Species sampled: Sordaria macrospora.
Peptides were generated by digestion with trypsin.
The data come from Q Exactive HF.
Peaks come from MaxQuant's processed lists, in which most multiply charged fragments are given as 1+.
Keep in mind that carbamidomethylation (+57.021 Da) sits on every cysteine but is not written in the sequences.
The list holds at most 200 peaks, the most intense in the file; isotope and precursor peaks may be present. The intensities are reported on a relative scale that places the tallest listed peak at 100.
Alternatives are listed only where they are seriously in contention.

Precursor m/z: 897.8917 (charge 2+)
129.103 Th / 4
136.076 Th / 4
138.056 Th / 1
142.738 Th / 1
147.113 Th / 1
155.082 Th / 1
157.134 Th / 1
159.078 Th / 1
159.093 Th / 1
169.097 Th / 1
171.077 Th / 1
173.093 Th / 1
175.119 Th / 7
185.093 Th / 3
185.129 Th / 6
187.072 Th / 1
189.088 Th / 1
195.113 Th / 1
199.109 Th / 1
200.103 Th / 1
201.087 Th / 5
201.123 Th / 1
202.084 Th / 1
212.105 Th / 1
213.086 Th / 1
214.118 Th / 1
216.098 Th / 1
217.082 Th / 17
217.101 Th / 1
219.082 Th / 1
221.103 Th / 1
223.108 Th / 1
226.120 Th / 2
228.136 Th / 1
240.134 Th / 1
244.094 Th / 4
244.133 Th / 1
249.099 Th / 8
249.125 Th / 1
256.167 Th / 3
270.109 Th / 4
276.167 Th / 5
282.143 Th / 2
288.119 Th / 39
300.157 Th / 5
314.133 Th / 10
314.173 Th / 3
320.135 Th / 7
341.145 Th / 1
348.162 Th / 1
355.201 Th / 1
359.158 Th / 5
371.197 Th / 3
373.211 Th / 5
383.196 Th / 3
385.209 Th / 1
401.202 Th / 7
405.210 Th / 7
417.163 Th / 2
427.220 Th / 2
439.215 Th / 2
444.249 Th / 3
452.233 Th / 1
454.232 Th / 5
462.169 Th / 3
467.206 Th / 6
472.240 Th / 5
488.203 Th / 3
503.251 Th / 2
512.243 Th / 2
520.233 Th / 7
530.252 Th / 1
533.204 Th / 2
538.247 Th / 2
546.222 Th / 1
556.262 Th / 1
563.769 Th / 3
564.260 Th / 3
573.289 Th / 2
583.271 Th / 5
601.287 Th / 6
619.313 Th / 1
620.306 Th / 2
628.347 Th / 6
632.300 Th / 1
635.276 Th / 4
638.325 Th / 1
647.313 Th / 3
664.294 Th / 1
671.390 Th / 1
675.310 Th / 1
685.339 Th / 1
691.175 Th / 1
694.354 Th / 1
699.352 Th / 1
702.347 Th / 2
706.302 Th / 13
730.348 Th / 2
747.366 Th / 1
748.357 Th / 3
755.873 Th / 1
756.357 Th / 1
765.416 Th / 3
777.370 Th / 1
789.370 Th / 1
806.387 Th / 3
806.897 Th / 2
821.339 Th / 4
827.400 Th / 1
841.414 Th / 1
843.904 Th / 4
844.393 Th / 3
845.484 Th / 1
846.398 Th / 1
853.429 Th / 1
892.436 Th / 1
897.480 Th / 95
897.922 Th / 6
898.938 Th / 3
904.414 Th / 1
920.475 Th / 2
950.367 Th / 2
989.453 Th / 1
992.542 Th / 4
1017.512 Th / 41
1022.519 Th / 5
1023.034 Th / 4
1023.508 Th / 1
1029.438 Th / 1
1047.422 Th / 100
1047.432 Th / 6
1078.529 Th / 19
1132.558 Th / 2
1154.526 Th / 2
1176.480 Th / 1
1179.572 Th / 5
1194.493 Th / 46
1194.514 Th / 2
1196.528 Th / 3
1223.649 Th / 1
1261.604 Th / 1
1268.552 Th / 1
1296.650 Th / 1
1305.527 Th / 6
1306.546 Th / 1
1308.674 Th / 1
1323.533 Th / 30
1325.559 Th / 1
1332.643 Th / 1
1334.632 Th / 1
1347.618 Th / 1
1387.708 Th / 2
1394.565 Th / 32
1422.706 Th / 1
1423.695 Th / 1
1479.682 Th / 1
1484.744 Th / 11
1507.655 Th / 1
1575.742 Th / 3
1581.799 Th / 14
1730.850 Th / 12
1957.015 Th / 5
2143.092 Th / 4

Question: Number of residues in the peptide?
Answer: The peptide is 16 residues long.

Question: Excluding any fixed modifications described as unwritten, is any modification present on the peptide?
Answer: Nope.

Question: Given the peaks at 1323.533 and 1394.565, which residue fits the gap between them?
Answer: A gap of 71.032 fits alanine (A), residue mass 71.037.

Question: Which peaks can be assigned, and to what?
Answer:
y1 +R	175.12
y2 +T	276.17
y3 +E	405.21
y4 +D	520.23
y6 +AD	706.30
y8 +ED	950.37
y9 +P	1047.42
y10 +F	1194.49
y11 +E	1323.53
y12 +A	1394.57
y13 +L	1507.66
b2 +TD	217.08
b3 +A	288.12
b4 +L	401.20
b5 +A	472.24
b6 +E	601.29
b7 +F	748.36
y10-H2O	1176.48
y11-H2O	1305.53
b3-H2O	270.11
b4-H2O	383.20
b5-H2O	454.23
b6-H2O	583.27
b7-H2O	730.35
b8-H2O	827.40
a2	189.09
a4	373.21
a5	444.25
a6	573.29
int. AL-CO	157.13
int. DA-CO	159.08
int. AE-CO	173.09
int. AL	185.13
int. DA	187.07
int. AE	201.09
int. ALA	256.17
int. DAL	300.16
int. LAE	314.17
int. ALAE	385.21

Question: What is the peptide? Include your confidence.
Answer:
- TDALAEFPEDADDETR - 90%

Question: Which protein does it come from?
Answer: Nucleolar protein 58 (SMACR_08272, A0A8S8ZKM5), residues 375 to 390.

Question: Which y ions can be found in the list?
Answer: y1, y2, y3, y4, y6, y8, y9, y10, y11, y12 and y13.

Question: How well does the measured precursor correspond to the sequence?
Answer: The theoretical value, m/z 897.8869, yields a relative error of +5.4 ppm.

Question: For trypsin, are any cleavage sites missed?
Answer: Missed sites: 0.